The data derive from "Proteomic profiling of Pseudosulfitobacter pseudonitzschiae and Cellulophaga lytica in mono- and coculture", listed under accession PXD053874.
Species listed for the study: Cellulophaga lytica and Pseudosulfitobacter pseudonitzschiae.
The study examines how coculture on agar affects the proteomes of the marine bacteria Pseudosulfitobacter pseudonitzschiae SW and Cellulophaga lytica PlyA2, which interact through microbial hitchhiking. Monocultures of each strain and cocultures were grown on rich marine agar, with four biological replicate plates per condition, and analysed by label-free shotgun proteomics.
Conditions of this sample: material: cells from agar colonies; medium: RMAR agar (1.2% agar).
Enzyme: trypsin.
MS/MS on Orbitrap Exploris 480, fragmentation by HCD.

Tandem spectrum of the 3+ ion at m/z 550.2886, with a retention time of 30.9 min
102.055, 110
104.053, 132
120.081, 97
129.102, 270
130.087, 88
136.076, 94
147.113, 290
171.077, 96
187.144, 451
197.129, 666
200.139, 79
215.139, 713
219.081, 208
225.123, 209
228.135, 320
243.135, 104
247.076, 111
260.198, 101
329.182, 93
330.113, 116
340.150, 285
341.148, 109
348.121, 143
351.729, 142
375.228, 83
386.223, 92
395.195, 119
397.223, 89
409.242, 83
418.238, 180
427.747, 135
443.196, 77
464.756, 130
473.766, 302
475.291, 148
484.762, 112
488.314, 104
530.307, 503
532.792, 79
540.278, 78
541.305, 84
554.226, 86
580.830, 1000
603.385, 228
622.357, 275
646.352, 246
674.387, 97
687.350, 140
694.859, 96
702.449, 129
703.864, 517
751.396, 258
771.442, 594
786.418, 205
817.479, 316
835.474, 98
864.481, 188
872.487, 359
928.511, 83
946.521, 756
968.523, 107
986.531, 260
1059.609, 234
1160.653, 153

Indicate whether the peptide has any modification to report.
Nope.

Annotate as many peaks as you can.
y1 (147.113); y2 (260.198); y4 (475.291); y5 (603.385); y6 (702.449); y6²⁺ (351.729); y7 (817.479); y7²⁺ (409.242); y8 (946.521); y8²⁺ (473.766); y9 (1059.609); y9²⁺ (530.307); y10 (1160.653); y10²⁺ (580.830); y11²⁺ (646.352); y12²⁺ (703.864); b2 (243.135); y1-H2O (129.102); y1-NH3 (130.087); y8-H2O (928.511); y8-H2O²⁺ (464.756); y12-H2O²⁺ (694.859); y13-H2O²⁺ (751.396); b2-H2O (225.123); b3-H2O (340.150); a1 (102.055); a2 (215.139); internal DM-CO (219.081); internal DM (247.076); internal DMT-H2O (330.113); internal DMT (348.121); immonium M (104.053)

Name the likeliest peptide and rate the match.
ELDMTIEDVKQSLK
Certainty: firm
Likely co-fragmented peptide: INTPWLVEK (2+, m/z 550.31): b2 (228.135); b3 (329.182); y5 (674.387); y6 (771.442); y7 (872.487); y8 (986.531)